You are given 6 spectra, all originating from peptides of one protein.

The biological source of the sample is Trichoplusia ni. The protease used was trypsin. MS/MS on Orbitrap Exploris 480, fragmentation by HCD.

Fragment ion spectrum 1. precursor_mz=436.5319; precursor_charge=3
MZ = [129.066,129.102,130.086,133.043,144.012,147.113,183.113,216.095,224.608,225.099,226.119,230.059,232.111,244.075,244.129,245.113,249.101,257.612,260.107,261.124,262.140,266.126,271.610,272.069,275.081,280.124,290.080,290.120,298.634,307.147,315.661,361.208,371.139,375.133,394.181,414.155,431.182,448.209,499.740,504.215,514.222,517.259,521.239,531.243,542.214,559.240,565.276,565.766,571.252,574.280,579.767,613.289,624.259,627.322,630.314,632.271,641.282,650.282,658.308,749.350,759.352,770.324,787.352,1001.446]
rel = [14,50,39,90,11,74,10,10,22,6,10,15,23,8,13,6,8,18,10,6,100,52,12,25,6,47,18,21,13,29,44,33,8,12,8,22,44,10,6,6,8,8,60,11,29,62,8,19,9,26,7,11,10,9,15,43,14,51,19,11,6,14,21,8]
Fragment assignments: y2 262.140, a1 133.043, y1 147.113, b4 559.240, y4 521.239, y5 650.282, y1-H2O 129.102, b4++ 280.124, b3 431.182, y5-H2O 632.271, y1-NH3 130.086, y3 361.208, b4-NH3 542.214, y9++ 574.280, int(EC[Carbamidomethyl]-H2O) 272.069, int(C[Carbamidomethyl]V-CO) 232.111, b3-NH3 414.155, b6 787.352, y9-NH3++ 565.766, b5 658.308, int(EC[Carbamidomethyl]) 290.080, a5 630.314, b6-NH3 770.324, b5-NH3 641.282, y2-H2O 244.129, int(C[Carbamidomethyl]VD) 375.133, b4-NH3++ 271.610, a4 531.243, y6 749.350, b3++ 216.095, int(C[Carbamidomethyl]V) 260.107, y8++ 517.259, y9-H2O++ 565.276, b6++ 394.181, y4-NH3 504.215, y2-NH3 245.113, y4++ 261.124, b2 275.081, a6 759.352
What it could be:
- C[Carbamidomethyl]NRQVEC[Carbamidomethyl]VDK, secure, 99%

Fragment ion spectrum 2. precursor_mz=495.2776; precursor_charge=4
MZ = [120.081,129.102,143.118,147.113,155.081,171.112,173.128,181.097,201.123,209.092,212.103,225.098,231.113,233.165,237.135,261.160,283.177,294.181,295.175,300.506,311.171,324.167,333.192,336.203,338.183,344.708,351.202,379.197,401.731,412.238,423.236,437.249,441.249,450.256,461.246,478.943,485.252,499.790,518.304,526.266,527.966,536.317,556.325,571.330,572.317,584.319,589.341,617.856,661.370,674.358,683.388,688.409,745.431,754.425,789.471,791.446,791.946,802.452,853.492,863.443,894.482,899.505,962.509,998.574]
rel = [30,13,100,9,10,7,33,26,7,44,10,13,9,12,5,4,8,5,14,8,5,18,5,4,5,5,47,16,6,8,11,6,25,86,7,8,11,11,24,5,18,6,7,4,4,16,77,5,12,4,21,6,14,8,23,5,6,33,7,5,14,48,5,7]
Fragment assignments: int(GI-CO) 143.118, y10++ 450.256, y6 589.341, y10 899.505, b2-H2O 209.092, int(IS-CO) 173.128, y9 802.452, imm(F) 120.081, y14+++ 441.249, y5 518.304, int(SHV) 324.167, y16+++ 527.966, b4-H2O 379.197, y6++ 295.175, y8 745.431, y1-H2O 129.102, int(SH) 225.098, int(IF-CO) 233.165, y14++ 661.370, y11++ 499.790, int(FISH) 485.252, int(SHVV) 423.236, int(PGG) 212.103, int(PG) 155.081, y1 147.113, y13+++ 412.238, y15+++ 478.943, y10+++ 300.506, y11 998.574, int(IS) 201.123, int(GI) 171.112, y9++ 401.731, y7 688.409, int(ISHV) 437.249, y16++ 13C 791.946, int(HV) 237.135, int(VPGG) 311.171, y13++ 617.856, y16++ 791.446, y7++ 344.708, b5-H2O 526.266, b9-H2O 962.509, b8-H2O 863.443, int(ISH) 338.183, int(IF) 261.160, y6-NH3 572.317, y6-H2O 571.330, int(HVV) 336.203
What it could be:
- EPGIFISHVVPGGVAARSGK, secure, 99%

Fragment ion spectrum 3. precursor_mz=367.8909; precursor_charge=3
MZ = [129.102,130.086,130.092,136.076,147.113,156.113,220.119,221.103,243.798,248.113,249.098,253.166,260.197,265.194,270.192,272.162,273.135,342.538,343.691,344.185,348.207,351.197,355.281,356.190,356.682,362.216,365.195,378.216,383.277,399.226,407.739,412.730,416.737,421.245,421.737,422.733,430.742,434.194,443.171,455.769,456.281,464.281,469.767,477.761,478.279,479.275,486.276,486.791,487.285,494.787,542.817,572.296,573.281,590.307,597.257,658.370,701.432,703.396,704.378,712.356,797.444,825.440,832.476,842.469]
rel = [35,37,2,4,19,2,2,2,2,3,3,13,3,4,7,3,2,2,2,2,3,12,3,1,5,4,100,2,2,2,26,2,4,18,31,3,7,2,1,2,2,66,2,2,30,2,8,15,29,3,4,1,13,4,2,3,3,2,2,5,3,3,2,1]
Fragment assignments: b6++ 365.195, y1-NH3 130.086, y1-H2O 129.102, b7++ 421.737, b8++ 478.279, y1 147.113, b5 573.281, b2-NH3 253.166, y8-NH3++ 486.276, b2 270.192, b6-NH3 712.356, b6-NH3++ 356.682, y4++ 265.194, p-NH3+++ 362.216, y7++ 416.737, b7-NH3 825.440, y6 701.432, y8++ 494.787, y2 260.197, int(RLL) 383.277, y7 832.476, b8-NH3++ 469.767, b7-H2O++ 412.730, b7 842.469, b6-H2O++ 356.190
What it could be:
- LRMGDRLLK, secure, 99%

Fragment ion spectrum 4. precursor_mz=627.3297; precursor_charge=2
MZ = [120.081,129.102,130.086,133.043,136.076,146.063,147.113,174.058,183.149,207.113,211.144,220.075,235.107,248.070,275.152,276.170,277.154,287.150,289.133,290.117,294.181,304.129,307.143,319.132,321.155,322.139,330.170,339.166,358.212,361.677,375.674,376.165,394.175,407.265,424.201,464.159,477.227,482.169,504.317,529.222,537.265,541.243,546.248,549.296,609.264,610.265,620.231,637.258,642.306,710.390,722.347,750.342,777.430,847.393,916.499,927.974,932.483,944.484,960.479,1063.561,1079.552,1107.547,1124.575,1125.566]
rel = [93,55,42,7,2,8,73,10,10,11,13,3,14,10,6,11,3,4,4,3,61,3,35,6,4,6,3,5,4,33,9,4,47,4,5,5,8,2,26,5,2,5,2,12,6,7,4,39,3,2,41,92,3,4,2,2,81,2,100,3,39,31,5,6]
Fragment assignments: b7 960.479, imm(F) 120.081, b5 750.342, a7 932.483, y1 147.113, y2 294.181, y1-H2O 129.102, y1-NH3 130.086, a5 722.347, b4 637.258, a8 1079.552, b8 1107.547, y4 504.317, int(IP) 211.144, y2-H2O 276.170, b1 174.058, int(IP-CO) 183.149, b5++ 375.674, b3 477.227, a1 146.063, imm(C(cam)) 133.043, b4++ 319.132, a4 609.264, b6++ 424.201, b6 847.393, y3 407.265, int(PLF) 358.212, b4-NH3 620.231, y2-NH3 277.154, y6 777.430, y7-NH3 916.499
What it could be:
- [Acetyl]-MFRC[Carbamidomethyl]IPLFK, secure, 99%

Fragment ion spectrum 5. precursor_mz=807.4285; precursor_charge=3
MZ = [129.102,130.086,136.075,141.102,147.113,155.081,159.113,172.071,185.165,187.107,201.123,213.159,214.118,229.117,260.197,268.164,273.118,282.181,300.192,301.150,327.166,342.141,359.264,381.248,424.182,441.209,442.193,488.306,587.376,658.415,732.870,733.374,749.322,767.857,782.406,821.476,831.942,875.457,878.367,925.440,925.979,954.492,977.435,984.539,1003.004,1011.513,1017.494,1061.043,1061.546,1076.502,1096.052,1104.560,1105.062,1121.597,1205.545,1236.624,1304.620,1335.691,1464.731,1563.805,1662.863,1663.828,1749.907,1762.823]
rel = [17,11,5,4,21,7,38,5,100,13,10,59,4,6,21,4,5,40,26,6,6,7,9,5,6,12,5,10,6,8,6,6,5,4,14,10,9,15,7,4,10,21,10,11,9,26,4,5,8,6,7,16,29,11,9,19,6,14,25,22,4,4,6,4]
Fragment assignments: a2 185.165, b2 213.159, b3-H2O 282.181, int(SV-CO) 159.113, y20++ 13C 1105.062, b3 300.192, y18++ 1011.513, y12 1464.731, y13 1563.805, y1 147.113, y2 260.197, y17++ 954.492, y10 1236.624, y1-H2O 129.102, y20++ 1104.560, y15++ 875.457, y11 1335.691, y13++ 782.406, int(SV) 187.107, y8 984.539, y9 1121.597, y1-NH3 130.086, int(LS) 201.123, y16++ 925.979, y7 821.476, y4 488.306, y18-NH3++ 1003.004, y3 359.264, y14++ 831.942, y19++ 13C 1061.546, y6 658.415, y20-NH3++ 1096.052, int(VE) 229.117, y12++ 13C 733.374, y12++ 732.870, int(SVN) 301.150, y5 587.376, y15 1749.907, int(NG) 172.071, int(NGT) 273.118, b4-H2O 381.248, y19++ 1061.043, imm(Y) 136.075, int(VN) 214.118, y14 1662.863
What it could be:
- VLSVNGTSVVEVDHYYAVEVLK, secure, 99%

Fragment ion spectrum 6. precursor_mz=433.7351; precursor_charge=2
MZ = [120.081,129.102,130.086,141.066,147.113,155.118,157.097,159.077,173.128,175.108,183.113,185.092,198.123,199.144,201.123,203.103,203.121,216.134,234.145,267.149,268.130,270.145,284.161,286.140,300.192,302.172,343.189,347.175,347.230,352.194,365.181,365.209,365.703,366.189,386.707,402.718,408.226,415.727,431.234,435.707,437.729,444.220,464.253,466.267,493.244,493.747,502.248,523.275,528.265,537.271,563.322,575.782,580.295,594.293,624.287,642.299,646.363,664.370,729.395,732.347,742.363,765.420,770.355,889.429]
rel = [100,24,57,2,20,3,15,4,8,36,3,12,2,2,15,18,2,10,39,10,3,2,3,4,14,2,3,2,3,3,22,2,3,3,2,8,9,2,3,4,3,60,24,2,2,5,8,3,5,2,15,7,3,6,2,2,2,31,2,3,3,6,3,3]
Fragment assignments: y1-NH3 130.086, y2 234.145, a2 175.108, y6 664.370, y4 464.253, y1-H2O 129.102, y3 365.181, y1 147.113, b2 203.103, y5 563.322, int(TV) 201.123, int(TVV) 300.192, b2-H2O 185.092, y2-H2O 216.134, int(TV-CO) 173.128, y7 765.420, b3-H2O 286.140, int(TTV-H2O) 284.161, int(TVVM) 431.234, int(TV-H2O) 183.113, y3-H2O 347.175, int(VV) 199.144, int(TTV) 302.172, y6-H2O 646.363
What it could be:
- TTTVVMSK, secure, 99%

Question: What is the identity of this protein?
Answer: Protein lap4 isoform X1 (LOC113496801, A0A7E5VUW9).